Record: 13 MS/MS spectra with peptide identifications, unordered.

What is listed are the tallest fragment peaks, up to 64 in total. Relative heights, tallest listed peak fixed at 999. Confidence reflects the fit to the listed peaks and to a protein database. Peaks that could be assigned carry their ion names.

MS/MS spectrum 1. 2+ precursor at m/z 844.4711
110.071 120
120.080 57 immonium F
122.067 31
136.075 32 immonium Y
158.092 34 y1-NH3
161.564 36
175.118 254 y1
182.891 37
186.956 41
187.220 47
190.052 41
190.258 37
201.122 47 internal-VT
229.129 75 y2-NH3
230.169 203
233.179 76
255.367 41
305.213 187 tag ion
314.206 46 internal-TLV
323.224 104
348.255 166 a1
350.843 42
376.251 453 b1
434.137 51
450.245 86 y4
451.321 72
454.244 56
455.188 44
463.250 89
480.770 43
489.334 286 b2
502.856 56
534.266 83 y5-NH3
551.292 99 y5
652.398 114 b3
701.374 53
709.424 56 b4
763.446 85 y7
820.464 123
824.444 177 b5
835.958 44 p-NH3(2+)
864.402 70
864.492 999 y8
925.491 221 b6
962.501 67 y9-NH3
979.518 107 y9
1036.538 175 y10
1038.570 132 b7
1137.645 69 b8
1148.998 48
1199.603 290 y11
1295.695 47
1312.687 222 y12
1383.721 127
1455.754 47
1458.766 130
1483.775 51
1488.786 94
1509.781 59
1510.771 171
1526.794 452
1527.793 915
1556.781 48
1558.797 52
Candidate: (+304.21)-ALYGDTLVTGFAR
Match confidence: confident, 99%
Elemental formula: C71[13C]7H123N17[15N]2O22; Residues whose order the peaks leave open: G10-A12

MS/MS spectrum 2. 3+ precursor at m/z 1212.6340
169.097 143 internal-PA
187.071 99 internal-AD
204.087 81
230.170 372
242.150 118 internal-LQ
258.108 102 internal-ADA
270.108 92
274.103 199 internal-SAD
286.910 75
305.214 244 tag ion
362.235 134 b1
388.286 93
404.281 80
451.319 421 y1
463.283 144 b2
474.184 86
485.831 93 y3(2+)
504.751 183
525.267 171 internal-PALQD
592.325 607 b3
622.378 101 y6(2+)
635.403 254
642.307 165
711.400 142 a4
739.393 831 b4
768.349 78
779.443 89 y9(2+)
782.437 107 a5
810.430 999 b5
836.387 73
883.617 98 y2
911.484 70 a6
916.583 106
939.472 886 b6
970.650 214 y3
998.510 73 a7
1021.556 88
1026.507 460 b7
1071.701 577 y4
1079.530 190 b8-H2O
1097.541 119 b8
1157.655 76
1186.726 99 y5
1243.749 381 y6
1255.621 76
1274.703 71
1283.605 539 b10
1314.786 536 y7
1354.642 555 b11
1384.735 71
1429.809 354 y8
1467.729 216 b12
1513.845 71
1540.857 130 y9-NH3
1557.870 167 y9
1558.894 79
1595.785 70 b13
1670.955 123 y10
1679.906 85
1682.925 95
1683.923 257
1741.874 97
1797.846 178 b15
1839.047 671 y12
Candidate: (+304.21)-GTEFAESADAALQSDPALQDAGDTSK(+304.21)K(+304.21)
Match confidence: confident, 99%
Elemental formula: C137[13C]21H254N34[15N]6O56; Residues whose order the peaks leave open: D9-A10, S14-D15, P16-A17

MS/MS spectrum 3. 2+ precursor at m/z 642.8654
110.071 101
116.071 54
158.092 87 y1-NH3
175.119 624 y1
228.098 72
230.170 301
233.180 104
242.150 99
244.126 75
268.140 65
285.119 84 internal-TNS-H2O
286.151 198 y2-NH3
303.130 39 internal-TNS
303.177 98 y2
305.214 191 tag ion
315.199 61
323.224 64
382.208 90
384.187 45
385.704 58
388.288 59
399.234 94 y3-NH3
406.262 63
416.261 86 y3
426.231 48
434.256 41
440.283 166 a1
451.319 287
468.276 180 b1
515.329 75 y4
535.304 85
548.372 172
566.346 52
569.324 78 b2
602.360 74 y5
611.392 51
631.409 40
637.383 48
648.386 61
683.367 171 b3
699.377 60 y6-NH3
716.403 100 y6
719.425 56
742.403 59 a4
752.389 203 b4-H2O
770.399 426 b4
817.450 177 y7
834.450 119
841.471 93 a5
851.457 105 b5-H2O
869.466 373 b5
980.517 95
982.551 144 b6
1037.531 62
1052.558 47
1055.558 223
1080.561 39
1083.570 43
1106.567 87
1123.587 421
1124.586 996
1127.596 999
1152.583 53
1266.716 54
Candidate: (+304.21)-YTNSVLQR
Match confidence: confident, 99%
Elemental formula: C50[13C]7H94N14[15N]2O17; Residues whose order the peaks leave open: none

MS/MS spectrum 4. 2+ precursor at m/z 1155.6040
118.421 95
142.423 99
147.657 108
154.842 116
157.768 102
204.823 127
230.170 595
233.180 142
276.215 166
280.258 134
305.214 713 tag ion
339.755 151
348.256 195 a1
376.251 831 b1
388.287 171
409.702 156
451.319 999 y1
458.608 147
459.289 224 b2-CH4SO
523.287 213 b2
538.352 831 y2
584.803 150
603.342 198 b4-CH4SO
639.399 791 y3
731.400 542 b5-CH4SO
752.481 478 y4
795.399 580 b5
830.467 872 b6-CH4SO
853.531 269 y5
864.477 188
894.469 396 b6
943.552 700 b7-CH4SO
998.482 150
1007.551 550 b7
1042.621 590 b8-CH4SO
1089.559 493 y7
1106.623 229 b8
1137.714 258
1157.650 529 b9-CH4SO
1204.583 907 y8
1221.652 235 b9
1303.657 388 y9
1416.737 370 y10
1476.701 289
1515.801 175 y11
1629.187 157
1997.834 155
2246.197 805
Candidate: [+304.2071]-AM[+15.9949]GSQVLVDC[+45.9877]STLTSK[+304.2071]
Match confidence: fairly confident, 90%

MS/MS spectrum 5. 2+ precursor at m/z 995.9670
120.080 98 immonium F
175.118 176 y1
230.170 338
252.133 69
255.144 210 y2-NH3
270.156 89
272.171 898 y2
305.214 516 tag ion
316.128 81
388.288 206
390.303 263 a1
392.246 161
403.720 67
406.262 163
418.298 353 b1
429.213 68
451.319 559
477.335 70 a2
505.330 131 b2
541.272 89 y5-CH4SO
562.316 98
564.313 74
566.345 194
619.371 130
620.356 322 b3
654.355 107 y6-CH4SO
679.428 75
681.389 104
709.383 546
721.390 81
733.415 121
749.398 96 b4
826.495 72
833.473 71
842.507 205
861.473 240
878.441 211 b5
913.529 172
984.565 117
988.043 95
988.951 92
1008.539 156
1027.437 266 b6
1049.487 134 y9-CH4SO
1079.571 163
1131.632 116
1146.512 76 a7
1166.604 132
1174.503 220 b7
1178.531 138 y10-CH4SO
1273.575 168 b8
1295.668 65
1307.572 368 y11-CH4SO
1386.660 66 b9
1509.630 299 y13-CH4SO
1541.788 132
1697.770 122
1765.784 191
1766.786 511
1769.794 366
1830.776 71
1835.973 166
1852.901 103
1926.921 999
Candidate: [+304.2071]-ISDEEC[+45.9877]FVLGM[+15.9949]EPR
Match confidence: fairly confident, 90%

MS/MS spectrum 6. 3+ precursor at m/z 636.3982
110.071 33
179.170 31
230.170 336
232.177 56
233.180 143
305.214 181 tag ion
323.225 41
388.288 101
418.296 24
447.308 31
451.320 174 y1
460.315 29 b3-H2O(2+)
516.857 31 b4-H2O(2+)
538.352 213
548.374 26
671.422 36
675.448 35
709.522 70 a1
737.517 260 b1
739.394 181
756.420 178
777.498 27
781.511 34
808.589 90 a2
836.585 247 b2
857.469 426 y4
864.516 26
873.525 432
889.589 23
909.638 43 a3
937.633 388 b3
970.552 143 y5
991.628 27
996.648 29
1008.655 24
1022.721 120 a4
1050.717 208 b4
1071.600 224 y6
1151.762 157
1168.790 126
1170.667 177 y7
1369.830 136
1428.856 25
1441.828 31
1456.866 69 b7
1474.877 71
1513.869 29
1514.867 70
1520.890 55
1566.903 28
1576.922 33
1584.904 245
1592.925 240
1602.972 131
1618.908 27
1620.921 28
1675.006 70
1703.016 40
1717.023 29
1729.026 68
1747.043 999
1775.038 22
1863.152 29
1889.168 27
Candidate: (+304.21)-K(+304.21)VTLENYK(+304.21)
Match confidence: confident, 98%
Elemental formula: C69[13C]21H150N14[15N]6O23; Residues whose order the peaks leave open: E5-Y7

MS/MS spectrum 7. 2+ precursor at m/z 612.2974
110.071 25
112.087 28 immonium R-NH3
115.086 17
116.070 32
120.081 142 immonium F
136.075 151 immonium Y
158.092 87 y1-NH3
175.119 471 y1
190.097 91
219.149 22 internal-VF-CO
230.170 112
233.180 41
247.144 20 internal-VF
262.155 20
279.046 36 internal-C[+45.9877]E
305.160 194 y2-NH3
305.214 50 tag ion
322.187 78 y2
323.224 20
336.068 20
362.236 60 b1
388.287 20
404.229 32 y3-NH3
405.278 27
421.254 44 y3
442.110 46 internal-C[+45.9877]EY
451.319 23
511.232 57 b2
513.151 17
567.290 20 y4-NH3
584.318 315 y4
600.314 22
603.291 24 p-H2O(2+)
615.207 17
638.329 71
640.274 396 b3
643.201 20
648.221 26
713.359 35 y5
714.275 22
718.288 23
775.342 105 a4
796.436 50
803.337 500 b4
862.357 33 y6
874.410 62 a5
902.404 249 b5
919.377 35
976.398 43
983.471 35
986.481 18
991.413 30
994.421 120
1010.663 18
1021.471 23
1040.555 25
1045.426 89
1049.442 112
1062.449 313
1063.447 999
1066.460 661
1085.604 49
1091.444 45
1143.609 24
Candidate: [+304.2071]-GC[+45.9877]EYVFR
Match confidence: fairly confident, 90%

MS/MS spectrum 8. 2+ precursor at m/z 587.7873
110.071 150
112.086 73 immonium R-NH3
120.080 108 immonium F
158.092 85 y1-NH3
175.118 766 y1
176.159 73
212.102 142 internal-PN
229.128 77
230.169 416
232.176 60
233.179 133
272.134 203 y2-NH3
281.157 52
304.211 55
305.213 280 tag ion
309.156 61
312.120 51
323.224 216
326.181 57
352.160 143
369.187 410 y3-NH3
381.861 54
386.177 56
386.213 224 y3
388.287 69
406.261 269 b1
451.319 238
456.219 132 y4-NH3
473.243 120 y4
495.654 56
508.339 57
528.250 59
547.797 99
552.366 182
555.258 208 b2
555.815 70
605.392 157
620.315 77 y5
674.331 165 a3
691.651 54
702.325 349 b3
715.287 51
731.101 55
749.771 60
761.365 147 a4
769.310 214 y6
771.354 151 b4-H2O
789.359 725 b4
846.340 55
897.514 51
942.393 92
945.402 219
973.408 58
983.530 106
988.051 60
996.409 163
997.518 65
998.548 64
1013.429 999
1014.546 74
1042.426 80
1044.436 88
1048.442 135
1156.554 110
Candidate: [+304.2071]-TC[+45.9877]FSPNR
Match confidence: fairly confident, 90%

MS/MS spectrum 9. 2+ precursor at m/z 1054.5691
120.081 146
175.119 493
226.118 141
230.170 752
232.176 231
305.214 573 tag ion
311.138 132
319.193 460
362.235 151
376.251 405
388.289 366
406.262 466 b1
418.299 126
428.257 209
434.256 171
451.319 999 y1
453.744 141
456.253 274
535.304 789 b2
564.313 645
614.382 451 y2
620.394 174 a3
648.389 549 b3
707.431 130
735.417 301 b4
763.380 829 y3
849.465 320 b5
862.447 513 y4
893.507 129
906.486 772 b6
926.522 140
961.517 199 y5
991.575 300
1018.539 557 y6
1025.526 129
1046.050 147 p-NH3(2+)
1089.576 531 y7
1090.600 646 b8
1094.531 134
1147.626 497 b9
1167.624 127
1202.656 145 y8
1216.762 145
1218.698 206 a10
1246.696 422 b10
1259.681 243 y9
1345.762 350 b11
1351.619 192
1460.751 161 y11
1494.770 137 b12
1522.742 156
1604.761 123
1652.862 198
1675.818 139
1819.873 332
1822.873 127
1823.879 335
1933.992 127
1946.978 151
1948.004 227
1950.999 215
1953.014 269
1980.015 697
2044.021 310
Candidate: [+304.2071]-TELSNGLAGVVC[+45.9877]YK[+304.2071]
Match confidence: fairly confident, 90%

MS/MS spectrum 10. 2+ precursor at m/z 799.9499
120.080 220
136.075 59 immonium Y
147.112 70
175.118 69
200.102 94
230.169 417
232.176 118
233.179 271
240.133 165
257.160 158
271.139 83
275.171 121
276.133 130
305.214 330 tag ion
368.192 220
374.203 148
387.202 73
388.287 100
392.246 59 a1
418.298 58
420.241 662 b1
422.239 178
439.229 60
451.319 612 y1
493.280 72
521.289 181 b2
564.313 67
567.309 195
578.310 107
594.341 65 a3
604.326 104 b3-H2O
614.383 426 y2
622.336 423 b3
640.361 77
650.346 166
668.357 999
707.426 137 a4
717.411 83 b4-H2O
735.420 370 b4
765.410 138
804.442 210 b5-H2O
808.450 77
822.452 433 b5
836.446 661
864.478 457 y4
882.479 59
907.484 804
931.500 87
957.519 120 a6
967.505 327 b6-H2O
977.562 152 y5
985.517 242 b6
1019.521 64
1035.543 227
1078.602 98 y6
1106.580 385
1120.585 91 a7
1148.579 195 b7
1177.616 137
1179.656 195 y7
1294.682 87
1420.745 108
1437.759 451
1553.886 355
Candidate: (+304.21)-DTTLSYYK(+304.21)
Match confidence: confident, 99%
Elemental formula: C61[13C]14H117N11[15N]4O22; Residues whose order the peaks leave open: none

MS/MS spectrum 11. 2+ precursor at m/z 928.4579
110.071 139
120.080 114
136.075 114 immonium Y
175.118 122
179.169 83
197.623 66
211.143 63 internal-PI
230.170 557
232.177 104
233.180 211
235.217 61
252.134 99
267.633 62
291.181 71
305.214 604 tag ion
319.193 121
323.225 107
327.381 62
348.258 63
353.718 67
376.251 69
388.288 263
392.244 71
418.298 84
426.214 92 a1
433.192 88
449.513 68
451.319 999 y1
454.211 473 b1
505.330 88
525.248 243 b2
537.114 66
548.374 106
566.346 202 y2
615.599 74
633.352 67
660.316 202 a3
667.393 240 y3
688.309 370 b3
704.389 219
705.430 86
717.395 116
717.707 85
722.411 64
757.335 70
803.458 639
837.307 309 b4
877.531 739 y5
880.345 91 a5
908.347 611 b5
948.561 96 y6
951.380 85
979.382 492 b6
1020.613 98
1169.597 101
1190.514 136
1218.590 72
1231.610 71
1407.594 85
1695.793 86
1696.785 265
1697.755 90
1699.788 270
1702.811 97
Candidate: [+304.2071]-C[+45.9877]AYC[+45.9877]AAPITDK[+304.2071]
Match confidence: fairly confident, 90%

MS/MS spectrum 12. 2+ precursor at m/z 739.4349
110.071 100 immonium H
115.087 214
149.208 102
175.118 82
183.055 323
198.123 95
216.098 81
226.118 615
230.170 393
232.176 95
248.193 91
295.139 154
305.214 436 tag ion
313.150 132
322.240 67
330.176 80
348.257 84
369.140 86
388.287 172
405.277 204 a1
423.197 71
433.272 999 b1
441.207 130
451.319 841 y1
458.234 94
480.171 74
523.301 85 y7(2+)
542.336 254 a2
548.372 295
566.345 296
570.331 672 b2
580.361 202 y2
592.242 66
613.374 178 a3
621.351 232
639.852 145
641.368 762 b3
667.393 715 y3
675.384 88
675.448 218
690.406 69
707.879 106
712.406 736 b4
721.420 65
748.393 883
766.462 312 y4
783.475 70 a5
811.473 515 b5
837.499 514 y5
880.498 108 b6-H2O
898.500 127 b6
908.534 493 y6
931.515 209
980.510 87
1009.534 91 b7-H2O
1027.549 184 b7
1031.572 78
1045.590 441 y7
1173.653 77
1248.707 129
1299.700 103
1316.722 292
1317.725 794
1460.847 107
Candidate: (+304.21)-QHAAVSEK(+304.21)
Match confidence: confident, 99%
Elemental formula: C52[13C]14H110N14[15N]4O19; Residues whose order the peaks leave open: none

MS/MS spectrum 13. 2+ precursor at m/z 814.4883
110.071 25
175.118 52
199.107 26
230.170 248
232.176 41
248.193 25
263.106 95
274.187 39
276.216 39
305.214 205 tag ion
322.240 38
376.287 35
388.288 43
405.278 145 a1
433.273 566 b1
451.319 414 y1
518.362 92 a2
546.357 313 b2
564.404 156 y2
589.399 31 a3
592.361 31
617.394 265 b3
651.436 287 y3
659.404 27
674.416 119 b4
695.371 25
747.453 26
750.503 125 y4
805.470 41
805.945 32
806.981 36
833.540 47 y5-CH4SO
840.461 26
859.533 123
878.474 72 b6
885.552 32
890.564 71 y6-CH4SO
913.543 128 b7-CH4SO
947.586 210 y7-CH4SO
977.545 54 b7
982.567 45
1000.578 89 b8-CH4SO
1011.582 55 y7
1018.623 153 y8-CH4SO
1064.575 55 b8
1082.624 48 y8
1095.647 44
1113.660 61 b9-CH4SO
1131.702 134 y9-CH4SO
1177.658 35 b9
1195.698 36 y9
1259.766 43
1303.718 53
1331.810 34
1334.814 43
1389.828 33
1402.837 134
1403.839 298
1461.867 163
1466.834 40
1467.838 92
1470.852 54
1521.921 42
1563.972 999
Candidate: (+304.21)-QLAGGM(+15.99)VSLK(+304.21)
Match confidence: confident, 99%
Elemental formula: C59[13C]14H128N14[15N]4O20S; Residues whose order the peaks leave open: G5-M6

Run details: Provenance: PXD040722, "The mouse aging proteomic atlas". Sample species: Mus musculus. Proteomic atlas of aging across eight mouse tissues (aorta, brain, heart, kidney, liver, lung, gastrocnemius muscle, abdominal skin) from male mice aged 6, 15, 24 and 30 months, with 4 biological replicates per age. Whole-tissue lysates and, for five tissues, a low-soluble protein-enriched fraction were analysed with TMT16plex labelling, so each multiplexed run combines all ages. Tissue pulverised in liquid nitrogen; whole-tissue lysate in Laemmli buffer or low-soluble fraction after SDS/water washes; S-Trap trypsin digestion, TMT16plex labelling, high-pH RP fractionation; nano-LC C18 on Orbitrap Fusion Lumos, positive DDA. Digestion was done with trypsin. MS used: Orbitrap Fusion Lumos.